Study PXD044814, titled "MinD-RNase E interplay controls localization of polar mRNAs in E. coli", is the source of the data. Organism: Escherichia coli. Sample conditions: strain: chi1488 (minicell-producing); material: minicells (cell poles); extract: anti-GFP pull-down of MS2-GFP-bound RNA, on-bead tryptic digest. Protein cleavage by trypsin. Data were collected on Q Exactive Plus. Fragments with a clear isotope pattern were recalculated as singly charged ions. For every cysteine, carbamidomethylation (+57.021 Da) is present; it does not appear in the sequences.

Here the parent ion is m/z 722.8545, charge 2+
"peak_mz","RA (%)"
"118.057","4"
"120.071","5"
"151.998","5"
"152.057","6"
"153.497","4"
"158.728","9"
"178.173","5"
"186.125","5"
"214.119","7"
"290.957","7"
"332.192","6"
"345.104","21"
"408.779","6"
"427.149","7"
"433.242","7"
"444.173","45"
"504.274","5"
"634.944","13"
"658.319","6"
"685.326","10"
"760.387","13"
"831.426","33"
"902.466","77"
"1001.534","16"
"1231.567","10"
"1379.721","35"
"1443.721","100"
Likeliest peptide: VNDDVAAQQATNAK (99%)
Modifications: none
Elemental formula: C58H97N19O24
Precursor error: -0.6 ppm
Intensity explained: 56%
Protein: Cell division protein FtsB (ftsB, P0A6S6)
Taxon: Escherichia coli
Neutral mass: 1443.694 Da
Matched peaks: 186.125 is a2+, 214.119 is b2+, 332.192 is y3+, 345.104 is internal-NDD, 427.149 is b4-NH3+, 433.242 is y4+, 444.173 is b4+, 504.274 is y5+, 685.326 is b7+, 760.387 is y7+, 831.426 is y8+, 902.466 is y9+, 1001.534 is y10+, 1231.567 is y12+